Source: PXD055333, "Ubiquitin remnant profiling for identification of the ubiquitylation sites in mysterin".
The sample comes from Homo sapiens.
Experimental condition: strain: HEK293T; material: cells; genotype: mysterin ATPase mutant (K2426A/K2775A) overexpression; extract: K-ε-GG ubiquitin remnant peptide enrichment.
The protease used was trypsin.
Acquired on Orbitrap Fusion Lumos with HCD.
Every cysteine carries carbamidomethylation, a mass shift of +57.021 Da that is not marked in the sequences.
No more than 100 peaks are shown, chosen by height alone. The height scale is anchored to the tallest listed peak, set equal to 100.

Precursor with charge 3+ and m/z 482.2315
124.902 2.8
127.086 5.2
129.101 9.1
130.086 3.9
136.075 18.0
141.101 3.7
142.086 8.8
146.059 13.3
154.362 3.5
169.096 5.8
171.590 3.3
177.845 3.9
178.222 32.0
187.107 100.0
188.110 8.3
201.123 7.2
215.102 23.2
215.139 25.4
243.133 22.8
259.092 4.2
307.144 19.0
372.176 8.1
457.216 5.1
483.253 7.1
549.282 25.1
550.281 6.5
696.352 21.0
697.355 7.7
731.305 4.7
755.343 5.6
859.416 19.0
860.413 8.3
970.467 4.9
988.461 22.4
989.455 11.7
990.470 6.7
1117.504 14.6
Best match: DVIEEYFK[+114.0429]CK - confident, 99%
PTMs: a diglycine remnant of ubiquitin on K8 | Elemental formula: C64H97N15O21S | Monoisotopic mass: 1443.6704 Da | Precursor error: +1.6 ppm | Protein's organism: Homo sapiens | Measured neutral mass: 1443.673 Da
Fragment matches: 129.101 y1-H2O, 130.086 y1-NH3, 136.075 imm(Y), 187.107 a2, 188.110 a2 isotope, 215.102 b2, 215.139 int IE-CO, 243.133 int IE, 259.092 int EE, 307.144 y2, 372.176 int IEE, 549.282 y3, 550.281 y3 isotope, 696.352 y4, 697.355 y4 isotope, 859.416 y5, 860.413 y5 isotope, 988.461 y6, 1117.504 y7